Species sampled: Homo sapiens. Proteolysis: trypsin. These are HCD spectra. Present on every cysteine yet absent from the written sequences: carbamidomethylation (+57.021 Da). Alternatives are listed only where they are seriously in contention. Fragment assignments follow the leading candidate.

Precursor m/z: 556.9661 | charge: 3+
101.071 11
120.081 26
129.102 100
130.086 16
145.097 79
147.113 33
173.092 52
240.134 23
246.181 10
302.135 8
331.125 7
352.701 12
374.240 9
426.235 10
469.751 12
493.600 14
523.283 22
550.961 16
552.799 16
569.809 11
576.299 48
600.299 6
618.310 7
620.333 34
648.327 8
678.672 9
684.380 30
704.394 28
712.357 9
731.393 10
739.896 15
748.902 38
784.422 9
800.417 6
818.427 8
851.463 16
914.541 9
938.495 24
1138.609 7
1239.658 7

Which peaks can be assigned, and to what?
{"immonium Q": 101.07, "immonium F": 120.08, "y1-H2O": 129.10, "y1-NH3": 130.09, "a2": 145.10, "y1": 147.11, "b2": 173.09, "y2": 246.18, "b3": 302.14, "int(SDQ)": 331.13, "y6^2": 352.70, "y3": 374.24, "y7^2": 426.24, "y8^2": 469.75, "y14^3": 523.28, "p-H2O^3": 550.96, "y10^2": 569.81, "y5": 576.30, "b6-H2O": 600.30, "b6": 618.31, "y11^2": 620.33, "b12^2": 648.33, "y12^2": 684.38, "y6": 704.39, "b13^2": 712.36, "b7": 731.39, "y13-H2O^2": 739.90, "y13^2": 748.90, "y14^2": 784.42, "b8-H2O": 800.42, "b8": 818.43, "y7": 851.46, "y8": 938.50, "y10": 1138.61, "y11": 1239.66}

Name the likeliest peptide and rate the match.
TAEKTSLSFKSDQVK (very strong, 99%)